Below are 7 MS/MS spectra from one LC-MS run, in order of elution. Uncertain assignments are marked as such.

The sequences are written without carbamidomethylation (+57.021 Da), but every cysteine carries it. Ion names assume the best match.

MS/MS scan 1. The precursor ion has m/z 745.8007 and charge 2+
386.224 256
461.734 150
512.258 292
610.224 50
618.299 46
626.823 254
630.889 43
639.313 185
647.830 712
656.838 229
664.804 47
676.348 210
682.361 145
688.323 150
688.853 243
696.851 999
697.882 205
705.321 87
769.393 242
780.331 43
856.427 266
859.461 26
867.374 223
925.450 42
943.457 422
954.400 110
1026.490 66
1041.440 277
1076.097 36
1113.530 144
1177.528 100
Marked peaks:
mz,ion
610.224,y5
780.331,y7 +GL
867.374,y8 +S
954.400,y9 +S
1041.440,y10 +S
512.258,y5-H3PO4
705.321,y6-H2O
682.361,y7-H3PO4
769.393,y8-H3PO4
856.427,y9-H3PO4
943.457,y10-H3PO4
1177.528,y12-H3PO4
Candidate peptides:
#1 TNSM[Oxidation]SSSGLGS[Phospho]PNR, fairly confident

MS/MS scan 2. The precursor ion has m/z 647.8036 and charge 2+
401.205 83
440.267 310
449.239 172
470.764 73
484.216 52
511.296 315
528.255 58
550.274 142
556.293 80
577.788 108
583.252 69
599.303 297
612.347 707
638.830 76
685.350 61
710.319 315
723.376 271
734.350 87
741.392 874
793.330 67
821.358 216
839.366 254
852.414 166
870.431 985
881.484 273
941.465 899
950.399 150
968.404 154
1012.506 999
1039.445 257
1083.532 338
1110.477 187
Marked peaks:
mz,ion
710.319,y6
839.366,y7 +E
968.404,y8 +E
1039.445,y9 +A
1110.477,y10 +A
511.296,y5-H3PO4
612.347,y6-H3PO4
741.392,y7-H3PO4
821.358,y7-H2O
870.431,y8-H3PO4
950.399,y8-H2O
941.465,y9-H3PO4
1012.506,y10-H3PO4
1083.532,y11-H3PO4
Candidate peptides:
#1 LAAAEETAVS[Phospho]PR, confident

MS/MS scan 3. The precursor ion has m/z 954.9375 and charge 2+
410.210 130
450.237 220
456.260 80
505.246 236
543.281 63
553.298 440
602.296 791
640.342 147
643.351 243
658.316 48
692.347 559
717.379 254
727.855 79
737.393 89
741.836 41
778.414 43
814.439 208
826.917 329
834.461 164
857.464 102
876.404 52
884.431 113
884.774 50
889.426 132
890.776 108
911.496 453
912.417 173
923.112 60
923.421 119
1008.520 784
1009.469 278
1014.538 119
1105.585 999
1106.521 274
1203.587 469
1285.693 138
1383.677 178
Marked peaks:
mz,ion
912.417,y8
1009.469,y9 +P
505.246,y9++
1106.521,y10 +P
1203.587,y11 +P
602.296,y11++
814.439,y8-H3PO4
911.496,y9-H3PO4
456.260,y9-H3PO4++
1105.585,y11-H3PO4
553.298,y11-H3PO4++
1383.677,y13-H3PO4
692.347,y13-H3PO4++
727.855,y14-H3PO4++
826.917,y16-H3PO4++
410.210,b5-H2O
Candidate peptides:
#1 SAPTAPT[Phospho]PPPPPPPAT[Phospho]PR, leaning
#2 SAPT[Phospho]APTPPPPPPPAT[Phospho]PR, doubtful
#3 S[Phospho]APTAPTPPPPPPPAT[Phospho]PR, doubtful
The fragments leave the site open.

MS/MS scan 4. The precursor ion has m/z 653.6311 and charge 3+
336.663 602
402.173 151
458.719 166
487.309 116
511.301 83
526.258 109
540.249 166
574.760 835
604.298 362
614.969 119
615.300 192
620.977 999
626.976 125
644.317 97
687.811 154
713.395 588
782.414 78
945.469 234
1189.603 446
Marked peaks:
mz,ion
713.395,y6
402.173,b6++
458.719,b7++ +L
540.249,b8++ +Y
782.414,y7-H3PO4
945.469,y8-H3PO4
1189.603,y10-H3PO4
574.760,b9-H3PO4++
687.811,b11-H3PO4++
620.977,precursor-H3PO4+++
Candidate peptides:
#1 RRDEDMLYS[Phospho]PELAQR, fairly confident

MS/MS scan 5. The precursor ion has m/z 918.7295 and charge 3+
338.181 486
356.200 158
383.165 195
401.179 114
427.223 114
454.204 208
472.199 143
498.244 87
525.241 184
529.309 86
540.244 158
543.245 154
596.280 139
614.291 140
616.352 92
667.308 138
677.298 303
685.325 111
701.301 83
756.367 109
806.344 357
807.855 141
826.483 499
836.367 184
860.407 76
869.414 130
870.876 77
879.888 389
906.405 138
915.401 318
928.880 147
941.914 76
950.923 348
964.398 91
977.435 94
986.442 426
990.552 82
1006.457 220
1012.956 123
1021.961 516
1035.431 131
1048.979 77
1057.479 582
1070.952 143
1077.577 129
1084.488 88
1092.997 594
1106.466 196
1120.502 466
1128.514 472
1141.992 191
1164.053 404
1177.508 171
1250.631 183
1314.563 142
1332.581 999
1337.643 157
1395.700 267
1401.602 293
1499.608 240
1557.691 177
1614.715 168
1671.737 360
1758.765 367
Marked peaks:
mz,ion
338.181,y2 +YR
540.244,y4 +SD
677.298,y5 +H
806.344,y6 +E
1006.457,y8 +SI
1120.502,y9 +N
1332.581,y11 +PD
928.880,y17++
964.398,y18++ +A
1035.431,y20++ +AA
1070.952,y21++ +A
1106.466,y22++ +A
1141.992,y23++ +A
1177.508,y24++ +A
401.179,b6
543.245,b8 +AA
614.291,b9 +A
685.325,b10 +A
756.367,b11 +A
1314.563,y11-H2O
1401.602,y12-H3PO4
701.301,y12-H3PO4++
1557.691,y14-H3PO4
1614.715,y15-H3PO4
807.855,y15-H3PO4++
1671.737,y16-H3PO4
836.367,y16-H3PO4++
1758.765,y17-H3PO4
879.888,y17-H3PO4++
915.401,y18-H3PO4++
950.923,y19-H3PO4++
986.442,y20-H3PO4++
1021.961,y21-H3PO4++
1057.479,y22-H3PO4++
1092.997,y23-H3PO4++
1128.514,y24-H3PO4++
1164.053,y25-H3PO4++
383.165,b6-H2O
454.204,b7-H2O
525.241,b8-H2O
596.280,b9-H2O
667.308,b10-H2O
Candidate peptides:
#1 GGGSAAAAAAAAASGGGVS[Phospho]PDNSIEHSDYR, confident

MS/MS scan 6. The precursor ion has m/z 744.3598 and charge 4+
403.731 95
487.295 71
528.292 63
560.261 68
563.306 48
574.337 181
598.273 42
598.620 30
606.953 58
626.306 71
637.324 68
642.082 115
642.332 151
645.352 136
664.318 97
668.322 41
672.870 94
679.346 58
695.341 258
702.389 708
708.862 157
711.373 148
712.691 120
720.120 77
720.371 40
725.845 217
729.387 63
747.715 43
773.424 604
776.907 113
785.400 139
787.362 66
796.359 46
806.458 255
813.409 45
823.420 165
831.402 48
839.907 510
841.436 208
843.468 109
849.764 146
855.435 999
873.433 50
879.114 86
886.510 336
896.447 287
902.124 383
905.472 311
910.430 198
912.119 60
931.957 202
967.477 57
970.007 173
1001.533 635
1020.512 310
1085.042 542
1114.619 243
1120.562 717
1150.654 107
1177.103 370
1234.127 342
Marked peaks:
mz,ion
487.295,y4
574.337,y5 +S
702.389,y7 +GA
773.424,y8 +A
886.510,y9 +L
1001.533,y10 +D
1114.619,y11 +L
776.907,y15++
841.436,y16++ +E
905.472,y17++ +K
970.007,y18++ +E
1020.512,y19++ +T
1085.042,y20++ +E
1120.562,y21++ +A
1177.103,y22++ +L
1234.127,y23++ +N
855.435,y24+++ +P
879.114,y25+++ +A
637.324,b7-H3PO4
Candidate peptides:
#1 TAS[Phospho]APNLAETEKETAEHLDLAGASSRPK, leaning
#2 T[Phospho]ASAPNLAETEKETAEHLDLAGASSRPK, doubtful
The fragments leave the site open.

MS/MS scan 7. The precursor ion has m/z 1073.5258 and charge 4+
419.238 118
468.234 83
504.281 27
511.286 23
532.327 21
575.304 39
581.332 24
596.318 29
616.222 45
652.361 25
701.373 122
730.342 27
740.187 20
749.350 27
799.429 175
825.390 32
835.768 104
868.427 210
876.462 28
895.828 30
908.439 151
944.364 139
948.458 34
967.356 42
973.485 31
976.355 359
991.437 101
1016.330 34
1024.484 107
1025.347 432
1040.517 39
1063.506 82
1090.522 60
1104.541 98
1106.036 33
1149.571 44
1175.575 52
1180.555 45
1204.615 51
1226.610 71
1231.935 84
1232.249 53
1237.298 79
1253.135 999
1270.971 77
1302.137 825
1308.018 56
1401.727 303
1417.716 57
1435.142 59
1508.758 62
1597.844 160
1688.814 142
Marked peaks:
mz,ion
504.281,y4
575.304,y5 +A
1063.506,y9
1401.727,y12 +PIK
701.373,y12++
1597.844,y14 +PV
799.429,y14++
1040.517,y18++
1302.137,y23++
868.427,y23+++
1508.758,y27++
1688.814,b16
876.462,y16-H3PO4++
1204.615,y22-H3PO4++
1253.135,y23-H3PO4++
581.332,b6-H2O
652.361,b7-H2O
511.286,internal-PAKDV
Candidate peptides:
#1 DGVLTLANNVT[Phospho]PAKDVPPLSETEAT[Phospho]PVPIKDMEIAQTQK, tentative
#2 DGVLT[Phospho]LANNVTPAKDVPPLSETEAT[Phospho]PVPIKDMEIAQTQK, doubtful
#3 DGVLTLANNVT[Phospho]PAKDVPPLS[Phospho]ETEATPVPIKDMEIAQTQK, doubtful
#4 DGVLTLANNVT[Phospho]PAKDVPPLSET[Phospho]EATPVPIKDMEIAQTQK, doubtful
The fragments leave the site open.

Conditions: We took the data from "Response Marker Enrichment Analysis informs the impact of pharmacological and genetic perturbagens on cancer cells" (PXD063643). Sample: Homo sapiens. This study builds and validates an enrichment method, Response Marker Enrichment Analysis, for inferring the effects of drugs on cancer cells from proteomics data. In this phosphoproteomics set, three acute myeloid leukaemia cell lines (P31/FUJ, MV4-11, HL-60) were treated with cytarabine for 2, 6 or 24 hours or left as controls, in triplicate, to build compound activity marker signatures. Sample details: strain: P31/FUJ; material: acute myeloid leukaemia cell line cells; health: acute myeloid leukaemia; extract: phosphopeptide enrichment (TiO2). The protease here was trypsin. MS used: Q Exactive.